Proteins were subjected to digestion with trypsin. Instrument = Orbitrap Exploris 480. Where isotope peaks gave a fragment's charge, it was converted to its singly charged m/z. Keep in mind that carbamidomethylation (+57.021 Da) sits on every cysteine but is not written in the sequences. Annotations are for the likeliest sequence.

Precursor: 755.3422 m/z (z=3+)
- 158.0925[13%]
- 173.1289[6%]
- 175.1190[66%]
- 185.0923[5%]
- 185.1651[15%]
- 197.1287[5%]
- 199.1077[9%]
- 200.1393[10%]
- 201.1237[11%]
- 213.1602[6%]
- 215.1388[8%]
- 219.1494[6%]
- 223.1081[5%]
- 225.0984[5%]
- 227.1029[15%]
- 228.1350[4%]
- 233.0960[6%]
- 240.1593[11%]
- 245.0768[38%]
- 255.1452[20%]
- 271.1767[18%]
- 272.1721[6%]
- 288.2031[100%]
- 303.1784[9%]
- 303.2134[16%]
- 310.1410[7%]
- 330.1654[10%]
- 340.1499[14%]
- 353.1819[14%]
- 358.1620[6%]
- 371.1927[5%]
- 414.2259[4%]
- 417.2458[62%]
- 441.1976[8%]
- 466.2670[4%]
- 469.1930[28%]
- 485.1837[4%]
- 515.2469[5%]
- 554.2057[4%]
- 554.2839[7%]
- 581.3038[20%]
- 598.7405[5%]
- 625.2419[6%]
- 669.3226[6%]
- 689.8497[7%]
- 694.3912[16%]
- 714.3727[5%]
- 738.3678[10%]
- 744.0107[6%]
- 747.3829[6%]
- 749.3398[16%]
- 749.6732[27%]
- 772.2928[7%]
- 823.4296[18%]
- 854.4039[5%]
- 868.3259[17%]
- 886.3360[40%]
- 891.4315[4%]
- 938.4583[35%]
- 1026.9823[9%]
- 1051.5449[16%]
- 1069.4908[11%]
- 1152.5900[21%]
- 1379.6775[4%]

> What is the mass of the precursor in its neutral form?
The calculation (m/z − 1.00728) × 3 returns 2263.005 Da.

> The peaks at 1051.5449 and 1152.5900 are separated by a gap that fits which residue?
The step is 101.0451; threonine (T) has residue mass 101.0477 and matches it.

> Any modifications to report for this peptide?
Yes. Present: deamidation on N17.

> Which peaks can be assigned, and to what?
m/z 233.10: a(2)
m/z 303.21: y(2)
m/z 330.17: internal-TLD
m/z 340.15: internal-LDE-H2O
m/z 358.16: internal-LDE
m/z 485.18: b(4)
m/z 554.21: b(5)-H2O
m/z 581.30: y(4)
m/z 625.24: b(6)-H2O
m/z 689.85: y(11)++
m/z 694.39: y(5)
m/z 749.34: precursor-H2O+++
m/z 749.67: precursor-NH3+++
m/z 772.29: b(7)
m/z 823.43: y(6)
m/z 868.33: b(8)-H2O
m/z 886.34: b(8)
m/z 938.46: y(7)
m/z 1051.54: y(8)
m/z 1152.59: y(9)

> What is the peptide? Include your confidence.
{"EMSHSAENPETLDEIYN[Deamidated]RK": 0.98}

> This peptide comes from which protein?
Serine-protein kinase ATM (ATM, Q13315), residues 1133 to 1151.

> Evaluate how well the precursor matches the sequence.
The m/z calculates to 755.3427, so the error is -0.7 ppm.

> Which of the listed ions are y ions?
y2, y4, y5, y6, y7, y8, y9 and y11.

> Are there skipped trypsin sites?
1 missed, following R18.